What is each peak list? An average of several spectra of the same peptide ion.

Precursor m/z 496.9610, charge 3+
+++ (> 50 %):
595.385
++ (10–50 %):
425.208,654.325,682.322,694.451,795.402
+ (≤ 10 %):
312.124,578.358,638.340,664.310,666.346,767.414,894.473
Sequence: SSHLAWIVPPLLR
Conf.: 90%
Mods: none
Chemical formula: C71H113N19O16
Peak assignments:
y5	595.39
y6	694.45
b3	312.12
b4	425.21
b6	682.32
b7	795.40
b8	894.47
y5-NH3	578.36
b6-H2O	664.31
a6	654.33
a7	767.41

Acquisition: Material from Zea mays was analysed. The technique used to fragment the peptides was CID.